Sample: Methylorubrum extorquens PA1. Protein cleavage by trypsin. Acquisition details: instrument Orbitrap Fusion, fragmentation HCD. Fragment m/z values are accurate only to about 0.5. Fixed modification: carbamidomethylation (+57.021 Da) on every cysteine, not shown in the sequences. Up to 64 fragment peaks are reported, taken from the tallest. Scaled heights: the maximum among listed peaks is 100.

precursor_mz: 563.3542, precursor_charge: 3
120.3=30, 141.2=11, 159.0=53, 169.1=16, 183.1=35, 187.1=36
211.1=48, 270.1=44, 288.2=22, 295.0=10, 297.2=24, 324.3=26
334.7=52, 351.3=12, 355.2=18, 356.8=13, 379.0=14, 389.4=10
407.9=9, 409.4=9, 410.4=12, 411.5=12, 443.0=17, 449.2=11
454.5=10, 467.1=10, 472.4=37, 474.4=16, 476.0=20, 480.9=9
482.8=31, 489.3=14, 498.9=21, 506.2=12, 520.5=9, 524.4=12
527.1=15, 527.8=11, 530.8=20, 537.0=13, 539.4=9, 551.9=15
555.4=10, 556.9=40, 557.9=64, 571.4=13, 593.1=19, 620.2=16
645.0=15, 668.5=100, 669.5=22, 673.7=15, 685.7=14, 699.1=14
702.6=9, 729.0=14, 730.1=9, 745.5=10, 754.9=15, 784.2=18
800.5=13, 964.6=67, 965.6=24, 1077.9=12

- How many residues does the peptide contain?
  Length: 16 residues.

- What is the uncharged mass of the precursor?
  Taking the proton mass 1.00728 off the m/z and then multiplying by 3 gives 1687.041 Da.

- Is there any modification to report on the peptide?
  No, there is none to report.

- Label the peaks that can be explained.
  - y6, 668.5
- y9, 964.6
- a2, 159.0
- y6 2+, 334.7
- y4, 472.4
- b2, 187.1
- y9 2+, 482.8
- y9 13C, 965.6
- y6 13C, 669.5
- y2, 288.2
- b2-H2O, 169.1
- y5, 571.4
- b8 2+, 411.5
- y10 2+, 539.4

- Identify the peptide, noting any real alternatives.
  1) SVTLPILPAQPVLAIR, 0.99

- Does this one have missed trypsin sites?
  None were missed.

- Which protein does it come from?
  Alpha-2-macroglobulin family protein (KEC54_08140, A0AAX3WL24), residues 761 to 776.

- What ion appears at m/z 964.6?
  At m/z 964.6 the ion is y9, which denotes the last 9 residues (PAQPVLAIR), charge 1+.

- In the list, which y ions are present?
  y2, y4, y5, y6, y9 and y10.